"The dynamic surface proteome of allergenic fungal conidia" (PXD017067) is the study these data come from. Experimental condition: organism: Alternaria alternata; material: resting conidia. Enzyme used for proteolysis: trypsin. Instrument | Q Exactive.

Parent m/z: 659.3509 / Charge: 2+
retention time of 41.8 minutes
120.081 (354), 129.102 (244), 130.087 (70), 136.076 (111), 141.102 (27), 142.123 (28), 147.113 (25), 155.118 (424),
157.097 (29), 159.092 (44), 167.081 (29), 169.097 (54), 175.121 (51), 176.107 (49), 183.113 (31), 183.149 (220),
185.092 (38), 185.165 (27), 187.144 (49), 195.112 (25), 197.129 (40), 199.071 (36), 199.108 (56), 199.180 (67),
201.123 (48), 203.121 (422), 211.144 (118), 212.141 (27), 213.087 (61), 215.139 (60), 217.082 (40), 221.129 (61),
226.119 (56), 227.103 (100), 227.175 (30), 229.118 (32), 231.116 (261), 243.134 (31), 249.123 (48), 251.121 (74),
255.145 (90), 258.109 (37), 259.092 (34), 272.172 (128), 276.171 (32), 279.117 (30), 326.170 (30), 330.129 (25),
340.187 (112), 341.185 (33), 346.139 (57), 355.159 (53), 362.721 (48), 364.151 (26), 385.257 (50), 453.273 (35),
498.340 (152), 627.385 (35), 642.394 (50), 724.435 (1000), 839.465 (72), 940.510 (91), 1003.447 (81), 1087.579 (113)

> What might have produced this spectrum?
  VMFTDPELLPR, probable, 90%

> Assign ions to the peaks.
y1	175.12
y2	272.17
y3	385.26
y4	498.34
y5	627.39
y6	724.44
y6^2	362.72
y7	839.47
y8	940.51
y9	1087.58
b2	231.12
y2-17	255.15
a2	203.12
internal LP-28	183.15
internal DP-28	185.09
internal TD-18	199.07
internal PE-28	199.11
internal LL-28	199.18
internal LP	211.14
internal DP	213.09
internal EL-28	215.14
internal TD	217.08
internal FT-28	221.13
internal PE	227.10
internal LL	227.18
internal EL	243.13
internal FT	249.12
internal MF-28	251.12
internal MF	279.12
internal PEL	340.19
internal FTD-18	346.14
internal FTD	364.15
internal PELL	453.27
Imm-F	120.08

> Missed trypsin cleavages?
There are none.